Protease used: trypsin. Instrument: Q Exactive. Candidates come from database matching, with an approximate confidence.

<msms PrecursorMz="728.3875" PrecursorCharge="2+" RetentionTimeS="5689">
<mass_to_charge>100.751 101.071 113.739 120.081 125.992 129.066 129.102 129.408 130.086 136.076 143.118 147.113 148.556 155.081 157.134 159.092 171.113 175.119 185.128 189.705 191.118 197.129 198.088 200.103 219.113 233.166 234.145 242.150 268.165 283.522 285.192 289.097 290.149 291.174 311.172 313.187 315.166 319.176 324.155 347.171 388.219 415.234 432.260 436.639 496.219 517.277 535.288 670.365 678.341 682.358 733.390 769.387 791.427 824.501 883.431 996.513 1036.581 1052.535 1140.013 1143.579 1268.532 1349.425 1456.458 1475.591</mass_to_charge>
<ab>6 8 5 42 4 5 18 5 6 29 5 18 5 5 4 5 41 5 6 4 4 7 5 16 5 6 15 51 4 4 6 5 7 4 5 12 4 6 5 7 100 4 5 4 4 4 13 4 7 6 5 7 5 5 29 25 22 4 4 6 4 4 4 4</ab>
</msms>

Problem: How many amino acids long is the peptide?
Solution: Length: 14 residues.

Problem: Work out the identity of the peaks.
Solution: 147.11 is y1 +K | 234.15 is y2 +S | 388.22 is y4 +PG | 535.29 is y5 +F | 682.36 is y6 +F | 769.39 is y7 +S | 883.43 is y8 +N | 996.51 is y9 +L | 1143.58 is y10 +F | 171.11 is b2 +IG | 242.15 is b3 +A | 313.19 is b4 +A | 129.10 is y1-H2O | 130.09 is y1-NH3 | 517.28 is y5-H2O | 143.12 is a2 | 285.19 is a4 | 101.07 is int GA-CO | 129.07 is int GA | 155.08 is int PG | 191.12 is int AF-CO | 200.10 is int GAA | 219.11 is int AF | 290.15 is int AAF | 315.17 is int LNS | 347.17 is int GAAF | 496.22 is int NSFF | 120.08 is Imm-F

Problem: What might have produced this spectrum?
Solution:
  IGAAFLNSFFPGSK (0.99)

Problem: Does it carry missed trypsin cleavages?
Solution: None.

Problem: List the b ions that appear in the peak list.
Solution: b2, b3 and b4.

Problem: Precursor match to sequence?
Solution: With a calculated m/z of 728.3852, the error comes to +3.2 ppm.